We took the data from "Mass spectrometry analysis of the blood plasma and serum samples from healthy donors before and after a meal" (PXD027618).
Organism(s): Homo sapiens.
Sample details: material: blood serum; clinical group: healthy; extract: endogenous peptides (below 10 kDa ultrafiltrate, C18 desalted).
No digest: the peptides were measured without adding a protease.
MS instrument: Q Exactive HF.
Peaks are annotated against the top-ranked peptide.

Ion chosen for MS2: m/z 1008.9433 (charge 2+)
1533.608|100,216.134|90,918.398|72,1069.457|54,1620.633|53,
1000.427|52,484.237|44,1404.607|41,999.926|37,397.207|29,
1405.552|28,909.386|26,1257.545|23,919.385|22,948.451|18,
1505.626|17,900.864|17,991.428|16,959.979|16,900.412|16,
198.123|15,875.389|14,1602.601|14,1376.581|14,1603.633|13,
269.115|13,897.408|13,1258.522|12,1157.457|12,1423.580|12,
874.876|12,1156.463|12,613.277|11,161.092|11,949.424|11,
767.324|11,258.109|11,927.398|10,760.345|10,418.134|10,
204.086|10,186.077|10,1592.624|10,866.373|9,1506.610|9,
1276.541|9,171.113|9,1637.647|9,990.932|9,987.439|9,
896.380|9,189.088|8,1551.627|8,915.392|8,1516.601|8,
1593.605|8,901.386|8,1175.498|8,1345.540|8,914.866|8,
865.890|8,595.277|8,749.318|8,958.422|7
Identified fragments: 269.115: y2+ +SY; 397.207: y3+ +K; 484.237: y4+ +S; 613.277: y5+ +E; 760.345: y6+ +F; 948.451: y8+ +ST; 1276.541: y11+ +RGD; 958.422: y17++; 189.088: b2+ +TS; 897.408: b8+; 1069.457: b10+ +GD; 1156.463: b11+ +S; 1257.545: b12+ +T; 1404.607: b13+ +F; 1533.608: b14+ +E; 767.324: b14++; 1620.633: b15+ +S; 874.876: b16++ +K; 918.398: b17++ +S; 595.277: y5-H2O+; 1258.522: y11-H2O+; 949.424: y17-H2O++; 258.109: b3-H2O+; 1516.601: b14-NH3+; 1603.633: b15-NH3+; 865.890: b16-H2O++; 866.373: b16-NH3++; 909.386: b17-H2O++; 161.092: a2+; 999.926: parent-H2O++; 1000.427: parent-NH3++; 198.123: int SK-H2O; 216.134: int SK; 875.389: b16++ 13C; 1157.457: b11+ 13C
Best hit: TSSTSYNRGDSTFESKSY [99%]
Modifications: none
Elemental formula: C84H125N23O35
Monoisotopic mass: 2015.8708 Da
Precursor mass error: +0.6 ppm
Explained intensity: 72%
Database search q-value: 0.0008
Measured neutral mass: 2015.872 Da